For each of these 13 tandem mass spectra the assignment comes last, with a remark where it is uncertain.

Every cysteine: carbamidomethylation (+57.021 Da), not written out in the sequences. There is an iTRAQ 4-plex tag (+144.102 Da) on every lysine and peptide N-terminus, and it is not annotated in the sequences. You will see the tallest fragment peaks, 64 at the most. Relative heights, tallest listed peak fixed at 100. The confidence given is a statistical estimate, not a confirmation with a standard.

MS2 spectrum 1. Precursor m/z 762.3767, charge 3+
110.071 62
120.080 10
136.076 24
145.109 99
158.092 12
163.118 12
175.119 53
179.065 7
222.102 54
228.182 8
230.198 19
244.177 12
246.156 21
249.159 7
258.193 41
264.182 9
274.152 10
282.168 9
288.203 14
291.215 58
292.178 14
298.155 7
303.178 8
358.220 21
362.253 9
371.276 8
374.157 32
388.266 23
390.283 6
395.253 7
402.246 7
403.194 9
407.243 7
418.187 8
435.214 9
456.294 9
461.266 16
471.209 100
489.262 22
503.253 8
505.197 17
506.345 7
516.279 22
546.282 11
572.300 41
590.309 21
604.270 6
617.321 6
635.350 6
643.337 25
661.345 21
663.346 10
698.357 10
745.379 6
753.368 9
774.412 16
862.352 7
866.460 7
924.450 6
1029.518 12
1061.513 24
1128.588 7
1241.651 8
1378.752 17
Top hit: SENEEELEKELYQEAR isolated at M+1 (moderate, 70%)
Fragment ions:
mz,ion
175.119,y(1) +R
246.156,y(2) +A
503.253,y(4) +QE
604.270,b(4)
862.352,b(6) +EE
753.368,b(10)^2
158.092,y(1)-17
136.076,Imm-Y
145.109,intact tag

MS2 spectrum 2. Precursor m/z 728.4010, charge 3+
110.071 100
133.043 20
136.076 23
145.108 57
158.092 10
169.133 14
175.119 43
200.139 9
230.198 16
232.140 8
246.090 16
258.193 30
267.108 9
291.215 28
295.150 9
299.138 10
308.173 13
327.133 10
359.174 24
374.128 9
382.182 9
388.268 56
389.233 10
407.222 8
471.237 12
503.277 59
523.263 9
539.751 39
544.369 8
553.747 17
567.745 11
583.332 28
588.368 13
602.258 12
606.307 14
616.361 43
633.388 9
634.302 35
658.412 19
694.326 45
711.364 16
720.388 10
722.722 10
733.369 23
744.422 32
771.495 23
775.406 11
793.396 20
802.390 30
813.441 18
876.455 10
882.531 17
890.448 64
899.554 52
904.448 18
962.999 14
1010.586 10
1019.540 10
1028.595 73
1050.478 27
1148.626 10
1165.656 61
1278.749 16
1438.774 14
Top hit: LMNLQCIHEQLNRPK isolated at M+1 (very high, 99%)
Modifications: only the fixed ones
Share of listed intensity explained: 60%
Fragment ions:
mz,ion
291.215,y(1) +K
388.268,y(2) +P
544.369,y(3) +R
658.412,y(4) +N
771.495,y(5) +L
899.554,y(6) +Q
1028.595,y(7) +E
1165.656,y(8) +H
583.332,y(8)^2
1278.749,y(9) +I
1438.774,y(10) +C
962.999,y(14)^2
258.193,b(1) +L
389.233,b(2) +M
503.277,b(3) +N
616.361,b(4) +L
744.422,b(5) +Q
904.448,b(6) +C
882.531,y(6)-17
1010.586,y(7)-18
1148.626,y(8)-17
775.406,y(11)-17^2
230.198,a(1)
588.368,a(4)
876.455,a(6)
246.090,int(MN)
267.108,int(HE)
359.174,int(MNL)
110.071,Imm-H
133.043,Imm-C(cam)
145.108,intact tag

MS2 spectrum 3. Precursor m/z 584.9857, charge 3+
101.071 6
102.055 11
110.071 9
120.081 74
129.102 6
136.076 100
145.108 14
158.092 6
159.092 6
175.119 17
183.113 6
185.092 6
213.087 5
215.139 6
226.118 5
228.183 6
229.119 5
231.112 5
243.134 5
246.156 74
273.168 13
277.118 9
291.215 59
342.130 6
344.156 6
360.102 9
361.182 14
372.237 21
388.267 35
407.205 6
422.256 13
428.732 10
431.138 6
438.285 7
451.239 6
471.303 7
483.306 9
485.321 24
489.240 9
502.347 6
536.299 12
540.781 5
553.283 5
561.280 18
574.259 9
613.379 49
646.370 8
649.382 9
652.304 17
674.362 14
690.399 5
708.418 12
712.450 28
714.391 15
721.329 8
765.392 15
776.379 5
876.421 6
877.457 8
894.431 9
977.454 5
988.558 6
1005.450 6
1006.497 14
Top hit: QVLQVFELYQN[Deamidated]AR (very high, 99%)
Modifications: deamidation on N11
Share of listed intensity explained: 57%
Fragment ions:
mz,ion
175.119,y(1) +R
246.156,y(2) +A
361.182,y(3) +N[Deamidated]
489.240,y(4) +Q
652.304,y(5) +Y
765.392,y(6) +L
894.431,y(7) +E
273.168,b(1) +Q
372.237,b(2) +V
485.321,b(3) +L
613.379,b(4) +Q
712.450,b(5) +V
988.558,b(7) +FE
158.092,y(1)-17
344.156,y(3)-17
876.421,y(7)-18
215.139,int(EL-28)
243.134,int(EL)
277.118,int(FE)
101.071,Imm-Q
102.055,Imm-E
120.081,Imm-F
136.076,Imm-Y
145.108,intact tag

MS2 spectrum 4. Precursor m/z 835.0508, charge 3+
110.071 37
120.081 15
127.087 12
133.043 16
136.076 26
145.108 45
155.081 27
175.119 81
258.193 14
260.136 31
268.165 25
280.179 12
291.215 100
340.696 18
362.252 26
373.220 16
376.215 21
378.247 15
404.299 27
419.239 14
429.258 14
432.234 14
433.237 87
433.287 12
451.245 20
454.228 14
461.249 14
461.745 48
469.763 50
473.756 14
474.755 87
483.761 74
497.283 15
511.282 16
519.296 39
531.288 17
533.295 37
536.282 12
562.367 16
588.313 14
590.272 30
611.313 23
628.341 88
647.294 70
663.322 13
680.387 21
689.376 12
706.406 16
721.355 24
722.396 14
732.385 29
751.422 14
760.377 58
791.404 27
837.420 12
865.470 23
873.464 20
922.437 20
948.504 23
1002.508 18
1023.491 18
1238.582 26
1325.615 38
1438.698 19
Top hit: ICGN[Deamidated]GILEMNEQCDCGTLK isolated at M+2 (low, 50%)
Fragment ions:
mz,ion
291.215,y(1) +K
404.299,y(2) +L
562.367,y(4) +GT
722.396,y(5) +C
837.420,y(6) +D
258.193,b(1) +I
590.272,b(4) +CGN[Deamidated]
647.294,b(5) +G
760.377,b(6) +I
873.464,b(7) +L
1002.508,b(8) +E
732.385,a(6)
133.043,Imm-C(cam)
145.108,intact tag

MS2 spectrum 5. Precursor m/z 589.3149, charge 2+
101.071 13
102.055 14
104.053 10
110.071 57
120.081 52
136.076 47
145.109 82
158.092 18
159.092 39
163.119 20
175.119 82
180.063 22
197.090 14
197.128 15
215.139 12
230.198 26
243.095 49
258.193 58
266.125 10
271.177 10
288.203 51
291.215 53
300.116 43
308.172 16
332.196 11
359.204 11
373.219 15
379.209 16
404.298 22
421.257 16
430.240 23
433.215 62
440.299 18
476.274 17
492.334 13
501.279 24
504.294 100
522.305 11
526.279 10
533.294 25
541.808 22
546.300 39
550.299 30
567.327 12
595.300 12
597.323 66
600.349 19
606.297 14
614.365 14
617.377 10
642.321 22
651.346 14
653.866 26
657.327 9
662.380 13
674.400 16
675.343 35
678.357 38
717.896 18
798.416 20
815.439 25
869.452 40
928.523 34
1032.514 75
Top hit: YAFSFELR isolated at M+1 (very high, 99%)
Modifications: only the fixed ones
Share of listed intensity explained: 29%
Fragment ions:
mz,ion
175.119,y(1) +R
288.203,y(2) +L
651.346,y(5) +SFE
798.416,y(6) +F
869.452,y(7) +A
308.172,b(1) +Y
379.209,b(2) +A
526.279,b(3) +F
158.092,y(1)-17
271.177,y(2)-17
546.300,y(4)-18
595.300,b(4)-18
102.055,Imm-E
120.081,Imm-F
136.076,Imm-Y
145.109,intact tag

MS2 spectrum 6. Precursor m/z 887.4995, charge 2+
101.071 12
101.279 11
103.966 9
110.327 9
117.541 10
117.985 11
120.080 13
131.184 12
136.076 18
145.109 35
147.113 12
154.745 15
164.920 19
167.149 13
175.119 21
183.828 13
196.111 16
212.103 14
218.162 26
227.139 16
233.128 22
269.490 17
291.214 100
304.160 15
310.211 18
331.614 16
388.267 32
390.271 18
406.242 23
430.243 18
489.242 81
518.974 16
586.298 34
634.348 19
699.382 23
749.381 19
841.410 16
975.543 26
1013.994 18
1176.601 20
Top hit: TENPLVLIDEVDK isolated at M+1 (very high, 99%)
Modifications: only the fixed ones
Share of listed intensity explained: 49%
Fragment ions:
mz,ion
291.214,y(1) +K
406.242,y(2) +D
634.348,y(4) +EV
749.381,y(5) +D
975.543,y(7) +LI
489.242,b(3) +TEN
586.298,b(4) +P
699.382,b(5) +L
218.162,a(1)
212.103,int(NP)
310.211,int(PLV)
145.109,intact tag

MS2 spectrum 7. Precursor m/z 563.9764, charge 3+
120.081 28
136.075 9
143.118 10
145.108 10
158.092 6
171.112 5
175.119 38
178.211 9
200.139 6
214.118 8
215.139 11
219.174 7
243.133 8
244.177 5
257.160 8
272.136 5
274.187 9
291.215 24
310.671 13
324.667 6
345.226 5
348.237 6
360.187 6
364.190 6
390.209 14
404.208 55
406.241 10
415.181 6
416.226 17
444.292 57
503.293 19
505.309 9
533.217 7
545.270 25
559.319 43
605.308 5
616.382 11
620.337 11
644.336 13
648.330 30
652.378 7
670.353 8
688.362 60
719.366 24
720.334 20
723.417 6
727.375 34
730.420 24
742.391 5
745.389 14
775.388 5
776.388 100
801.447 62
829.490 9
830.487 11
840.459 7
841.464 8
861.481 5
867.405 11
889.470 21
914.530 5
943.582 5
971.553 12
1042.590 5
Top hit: VCPFAGILEN[Deamidated]GIVR (very high, 99%)
Modifications: deamidation on N10
Share of listed intensity explained: 61%
Fragment ions:
mz,ion
175.119,y(1) +R
274.187,y(2) +V
444.292,y(4) +GI
559.319,y(5) +N[Deamidated]
688.362,y(6) +E
801.447,y(7) +L
914.530,y(8) +I
971.553,y(9) +G
1042.590,y(10) +A
244.177,b(1) +V
404.208,b(2) +C
648.330,b(4) +PF
719.366,b(5) +A
776.388,b(6) +G
889.470,b(7) +I
158.092,y(1)-17
257.160,y(2)-17
670.353,y(6)-18
620.337,a(4)
861.481,a(7)
143.118,int(GI-28)
171.112,int(GI)
215.139,int(LE-28)
243.133,int(LE)
415.181,int(LEN[Deamidated]G)
120.081,Imm-F
145.108,intact tag

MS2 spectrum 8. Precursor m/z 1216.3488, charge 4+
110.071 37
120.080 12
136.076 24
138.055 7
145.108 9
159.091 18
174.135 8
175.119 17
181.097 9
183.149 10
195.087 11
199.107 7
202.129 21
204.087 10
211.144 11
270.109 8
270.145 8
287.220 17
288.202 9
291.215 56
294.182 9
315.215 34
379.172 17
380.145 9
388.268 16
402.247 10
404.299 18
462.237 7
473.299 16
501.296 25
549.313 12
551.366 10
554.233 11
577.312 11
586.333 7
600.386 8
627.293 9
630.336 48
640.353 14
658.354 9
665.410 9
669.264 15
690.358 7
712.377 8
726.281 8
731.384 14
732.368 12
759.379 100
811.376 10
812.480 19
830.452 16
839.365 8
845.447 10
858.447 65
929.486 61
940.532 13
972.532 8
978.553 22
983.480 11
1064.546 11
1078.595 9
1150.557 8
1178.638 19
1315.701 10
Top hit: GLWEEVAPTLPDGHFDGILYDTYPLSEEAWHTHQFNFIK isolated at M+1 (high, 90%)
Modifications: only the fixed ones
Share of listed intensity explained: 75%
Fragment ions:
mz,ion
291.215,y(1) +K
404.299,y(2) +I
551.366,y(3) +F
665.410,y(4) +N
812.480,y(5) +F
940.532,y(6) +Q
1178.638,y(8) +TH
1315.701,y(9) +H
658.354,y(9)^2
1064.546,y(16)^2
202.129,b(1) +G
315.215,b(2) +L
501.296,b(3) +W
630.336,b(4) +E
759.379,b(5) +E
858.447,b(6) +V
929.486,b(7) +A
983.480,b(17)^2
174.135,a(1)
287.220,a(2)
473.299,a(3)
731.384,a(5)
830.452,a(6)
181.097,int(PT-18)
183.149,int(LP-28)
195.087,int(GH)
199.107,int(PT)
211.144,int(LP)
270.109,int(PDG)
270.145,int(APT)
380.145,int(YDT)
554.233,int(PDGHF)
669.264,int(PDGHFD)
110.071,Imm-H
120.080,Imm-F
136.076,Imm-Y
159.091,Imm-W
145.108,intact tag

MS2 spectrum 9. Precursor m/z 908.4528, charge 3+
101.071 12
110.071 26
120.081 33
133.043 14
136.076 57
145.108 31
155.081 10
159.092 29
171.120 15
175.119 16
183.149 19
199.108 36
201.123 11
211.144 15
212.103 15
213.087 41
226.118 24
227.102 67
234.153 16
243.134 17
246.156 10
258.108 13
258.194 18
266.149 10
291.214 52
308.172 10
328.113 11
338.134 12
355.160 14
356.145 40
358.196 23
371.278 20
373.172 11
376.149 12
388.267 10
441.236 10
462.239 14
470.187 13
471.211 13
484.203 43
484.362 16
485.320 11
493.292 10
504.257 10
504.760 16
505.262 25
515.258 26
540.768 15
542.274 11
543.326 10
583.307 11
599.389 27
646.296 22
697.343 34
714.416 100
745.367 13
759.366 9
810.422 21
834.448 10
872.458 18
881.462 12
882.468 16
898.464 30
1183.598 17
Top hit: LLLDDPQEDPDYLPLPEEQPEL isolated at M+1 (moderate, 80%)
Fragment ions:
mz,ion
358.196,y(3) +PEL
258.194,b(1) +L
371.278,b(2) +L
484.362,b(3) +L
599.389,b(4) +D
714.416,b(5) +D
1183.598,b(9)
243.134,y(2)-18
328.113,int(DDP)
338.134,int(PEE-18)
355.160,int(PQE)
356.145,int(PEE)
376.149,int(PDY)
470.187,int(DPQE)
484.203,int(PEEQ)
101.071,Imm-Q
136.076,Imm-Y
145.108,intact tag

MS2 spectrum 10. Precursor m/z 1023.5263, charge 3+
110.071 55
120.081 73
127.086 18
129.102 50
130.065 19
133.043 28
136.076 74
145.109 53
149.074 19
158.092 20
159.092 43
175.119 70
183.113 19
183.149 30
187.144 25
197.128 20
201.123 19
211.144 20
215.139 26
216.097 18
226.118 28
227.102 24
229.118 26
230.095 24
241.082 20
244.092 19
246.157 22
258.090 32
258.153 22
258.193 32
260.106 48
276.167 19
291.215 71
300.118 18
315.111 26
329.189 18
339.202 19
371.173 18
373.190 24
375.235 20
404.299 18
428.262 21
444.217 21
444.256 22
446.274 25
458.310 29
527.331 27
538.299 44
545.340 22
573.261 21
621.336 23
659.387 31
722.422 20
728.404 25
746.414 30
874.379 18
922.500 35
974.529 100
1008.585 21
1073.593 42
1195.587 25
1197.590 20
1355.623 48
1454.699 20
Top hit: TLSVNSLDVLGPCLVCGTDAEAIYVTR isolated at M+1 (very high, 99%)
Modifications: only the fixed ones
Share of listed intensity explained: 47%
Fragment ions:
mz,ion
175.119,y(1) +R
276.167,y(2) +T
375.235,y(3) +V
538.299,y(4) +Y
722.422,y(6) +AI
922.500,y(8) +AE
1195.587,y(11) +GTD
1355.623,y(12) +C
1454.699,y(13) +V
246.157,b(1) +T
446.274,b(3) +LS
545.340,b(4) +V
659.387,b(5) +N
746.414,b(6) +S
974.529,b(8) +LD
1073.593,b(9) +V
158.092,y(1)-17
258.153,y(2)-18
428.262,b(3)-18
527.331,b(4)-18
728.404,b(6)-18
315.111,int(GPC)
371.173,int(PCL)
373.190,int(CLV)
133.043,Imm-C(cam)
136.076,Imm-Y
145.109,intact tag

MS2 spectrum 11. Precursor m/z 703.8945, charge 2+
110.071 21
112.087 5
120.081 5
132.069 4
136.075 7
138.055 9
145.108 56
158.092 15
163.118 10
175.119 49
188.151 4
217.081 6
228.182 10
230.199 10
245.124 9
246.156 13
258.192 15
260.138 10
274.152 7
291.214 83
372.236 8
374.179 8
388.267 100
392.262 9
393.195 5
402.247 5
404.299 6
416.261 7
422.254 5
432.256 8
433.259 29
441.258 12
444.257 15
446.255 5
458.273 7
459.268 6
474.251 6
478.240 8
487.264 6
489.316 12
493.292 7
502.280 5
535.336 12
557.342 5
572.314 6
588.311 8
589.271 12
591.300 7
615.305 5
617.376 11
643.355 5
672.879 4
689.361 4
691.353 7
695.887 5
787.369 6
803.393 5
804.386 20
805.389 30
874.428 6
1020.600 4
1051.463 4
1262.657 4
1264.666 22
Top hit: LNSETDITPK isolated at M+1 (very high, 99%)
Modifications: only the fixed ones
Share of listed intensity explained: 44%
Fragment ions:
mz,ion
291.214,y(1) +K
388.267,y(2) +P
489.316,y(3) +T
258.192,b(1) +L
372.236,b(2) +N
459.268,b(3) +S
588.311,b(4) +E
689.361,b(5) +T
804.386,b(6) +D
441.258,b(3)-18
230.199,a(1)
145.108,intact tag
805.389,b(6) M+1

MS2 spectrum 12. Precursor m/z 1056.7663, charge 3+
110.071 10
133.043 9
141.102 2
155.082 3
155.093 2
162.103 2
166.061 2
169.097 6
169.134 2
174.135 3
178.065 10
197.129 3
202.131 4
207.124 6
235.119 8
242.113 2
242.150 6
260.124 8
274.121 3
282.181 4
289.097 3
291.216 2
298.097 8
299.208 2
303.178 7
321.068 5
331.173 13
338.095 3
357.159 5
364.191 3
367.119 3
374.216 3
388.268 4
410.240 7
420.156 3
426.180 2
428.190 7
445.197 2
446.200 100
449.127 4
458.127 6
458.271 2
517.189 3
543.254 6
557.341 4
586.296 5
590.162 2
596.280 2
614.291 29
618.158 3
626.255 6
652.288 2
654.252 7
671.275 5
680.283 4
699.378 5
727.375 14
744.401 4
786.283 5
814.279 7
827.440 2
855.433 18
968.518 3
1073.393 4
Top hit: GEDPALQICCQPSCTPHPVCCHCPGS (high, 90%)
Modifications: only the fixed ones
Share of listed intensity explained: 83%
Fragment ions:
mz,ion
260.124,y(3) +PGS
420.156,y(4) +C
1073.393,y(9)
654.252,y(11)^2 +PH
202.131,b(1) +G
331.173,b(2) +E
446.200,b(3) +D
543.254,b(4) +P
614.291,b(5) +A
727.375,b(6) +L
855.433,b(7) +Q
968.518,b(8) +I
242.113,y(3)-18
428.190,b(3)-18
596.280,b(5)-18
174.135,a(1)
303.178,a(2)
586.296,a(5)
699.378,a(6)
827.440,a(7)
141.102,int(PA-28)
155.082,int(PG)
169.097,int(PA)
169.134,int(PV-28)
197.129,int(PV)
207.124,int(PH-28)
235.119,int(PH)
242.150,int(LQ)
274.121,int(IC)
282.181,int(PAL)
289.097,int(CQ)
298.097,int(CH)
321.068,int(CC)
357.159,int(PVC)
410.240,int(PALQ)
449.127,int(CCQ)
458.127,int(CCH)
517.189,int(PVCC)
618.158,int(CCHC)
680.283,int(PSCTPH)
814.279,int(PVCCHC)
110.071,Imm-H
133.043,Imm-C(cam)

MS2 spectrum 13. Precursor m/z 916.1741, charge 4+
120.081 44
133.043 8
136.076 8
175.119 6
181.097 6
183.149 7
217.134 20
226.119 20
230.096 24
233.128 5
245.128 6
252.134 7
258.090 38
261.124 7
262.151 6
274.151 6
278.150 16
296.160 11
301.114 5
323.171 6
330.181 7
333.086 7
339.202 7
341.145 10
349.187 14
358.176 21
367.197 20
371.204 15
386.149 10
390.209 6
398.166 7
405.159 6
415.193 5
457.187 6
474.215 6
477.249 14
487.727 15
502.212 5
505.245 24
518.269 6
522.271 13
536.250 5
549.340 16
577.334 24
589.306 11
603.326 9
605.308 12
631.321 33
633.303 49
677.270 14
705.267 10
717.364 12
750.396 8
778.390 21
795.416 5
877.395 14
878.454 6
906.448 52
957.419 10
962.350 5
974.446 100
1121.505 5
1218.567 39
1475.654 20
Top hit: EPPYFQPPTAPLPQN[Deamidated]GCFPCPFPCQAQQSR (moderate, 80%)
Fragment ions:
mz,ion
175.119,y(1) +R
262.151,y(2) +S
390.209,y(3) +Q
518.269,y(4) +Q
589.306,y(5) +A
717.364,y(6) +Q
877.395,y(7) +C
974.446,y(8) +P
487.727,y(8)^2
1218.567,y(10) +PF
1475.654,y(12) +PC
274.151,b(1) +E
371.204,b(2) +P
631.321,b(4) +PY
778.390,b(5) +F
906.448,b(6) +Q
957.419,y(8)-17
603.326,a(4)
750.396,a(5)
878.454,a(6)
217.134,int(FP-28)
226.119,int(QP)
230.096,int(PC-28)
233.128,int(PY-28)
245.128,int(FP)
258.090,int(PC)
261.124,int(PY)
278.150,int(PPT-18)
296.160,int(PPT)
301.114,int(QN[Deamidated]G)
323.171,int(QPP)
333.086,int(N[Deamidated]GC)
339.202,int(LPQ)
341.145,int(PQN[Deamidated])
358.176,int(PPY)
367.197,int(PPTA)
386.149,int(PCQ)
398.166,int(PQN[Deamidated]G)
405.159,int(CFP)
415.193,int(AQQS)
457.187,int(PCQA)
502.212,int(FPCP)
505.245,int(PPYF)
536.250,int(PYFQ)
577.334,int(PPTAPL)
633.303,int(PPYFQ)
705.267,int(PQN[Deamidated]GCF)
120.081,Imm-F
133.043,Imm-C(cam)
136.076,Imm-Y

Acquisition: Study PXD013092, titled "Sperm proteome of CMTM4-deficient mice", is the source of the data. Sampled organism(s): Mus musculus. Recorded for this sample: material: sperm; itraq mix: Cmtm4 knockout and wild type. For digestion, trypsin was used. Instrument of acquisition: Q Exactive.